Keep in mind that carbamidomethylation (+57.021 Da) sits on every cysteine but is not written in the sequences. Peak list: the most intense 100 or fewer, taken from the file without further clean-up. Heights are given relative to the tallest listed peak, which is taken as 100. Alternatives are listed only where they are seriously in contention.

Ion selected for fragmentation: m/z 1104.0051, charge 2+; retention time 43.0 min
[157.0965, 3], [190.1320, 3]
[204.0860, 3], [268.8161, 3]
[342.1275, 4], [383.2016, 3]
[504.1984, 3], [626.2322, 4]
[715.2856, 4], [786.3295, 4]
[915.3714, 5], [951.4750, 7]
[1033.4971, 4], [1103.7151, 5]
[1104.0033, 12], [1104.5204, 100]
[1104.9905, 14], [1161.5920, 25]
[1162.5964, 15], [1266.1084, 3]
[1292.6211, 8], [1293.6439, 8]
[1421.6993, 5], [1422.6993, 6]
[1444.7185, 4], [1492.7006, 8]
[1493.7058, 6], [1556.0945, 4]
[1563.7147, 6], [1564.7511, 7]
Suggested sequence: SPEDSQAAEMPIGSMTASNRK
Posterior probability: 0.90
Next best: none found
Modified residues: none | Monoisotopic mass: 2205.9994 Da | Precursor error: -1.7 ppm | Intensity explained: 41% | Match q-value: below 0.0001 | Protein match: Zinc transporter ZIP12 (SLC39A12, Q504Y0) | Taxon: Homo sapiens | Order not fixed by the main ion series: S1-A7, P11-I12, G13-K21
Fragment assignments:
951.4750  y9
1161.5920  y11
1292.6211  y12
1421.6993  y13
1492.7006  y14
715.2856  b7
786.3295  b8
915.3714  b9
626.2322  b6-H2O
157.0965  a2
1104.0033  precursor^2
342.1275  int(PED)
1162.5964  y11 M+1
1422.6993  y13 M+1
1493.7058  y14 M+1

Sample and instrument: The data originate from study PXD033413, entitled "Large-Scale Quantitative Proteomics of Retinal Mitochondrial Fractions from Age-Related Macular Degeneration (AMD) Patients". The analysed material came from Homo sapiens. Peptides were generated by digestion with trypsin. The instrument in this experiment was Orbitrap Fusion Lumos.